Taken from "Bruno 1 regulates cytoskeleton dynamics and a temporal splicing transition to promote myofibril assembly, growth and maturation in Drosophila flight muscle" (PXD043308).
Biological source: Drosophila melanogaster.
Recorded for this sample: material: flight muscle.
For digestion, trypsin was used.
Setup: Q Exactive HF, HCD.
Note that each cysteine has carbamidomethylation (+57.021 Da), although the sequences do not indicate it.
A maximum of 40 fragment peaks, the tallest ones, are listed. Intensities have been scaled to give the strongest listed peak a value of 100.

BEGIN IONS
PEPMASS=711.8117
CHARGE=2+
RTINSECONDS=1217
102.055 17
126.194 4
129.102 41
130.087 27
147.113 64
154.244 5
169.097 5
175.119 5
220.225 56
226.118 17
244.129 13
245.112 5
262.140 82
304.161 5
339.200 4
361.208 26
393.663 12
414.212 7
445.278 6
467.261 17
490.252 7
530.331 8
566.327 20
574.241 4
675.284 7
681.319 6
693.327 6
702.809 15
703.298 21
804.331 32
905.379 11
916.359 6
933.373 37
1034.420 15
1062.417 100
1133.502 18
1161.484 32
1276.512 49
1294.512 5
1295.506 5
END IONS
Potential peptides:
* RAGECTEEEVDK (0.99)
PTMs: only the fixed ones
Bonds covered: 8 of 11
Observed mass: 1421.609 Da
Order not shown by the fragments: R1-E4
Assigned peaks: 1062.417 [b9], 262.140 [y2], 147.113 [y1], 1276.512 [b11], 129.102 [y1-H2O], 933.373 [b8], 804.331 [b7], 1161.484 [b10], 130.087 [y1-NH3], 361.208 [y3], 703.298 [precursor-NH3++], 102.055 [E immonium], 1034.420 [a9], 702.809 [precursor-H2O++], 244.129 [y2-H2O], 393.663 [b7-H2O++], 905.379 [a8], 414.212 [b4], 675.284 [b6], 490.252 [y4], 245.112 [y2-NH3], 574.241 [b5]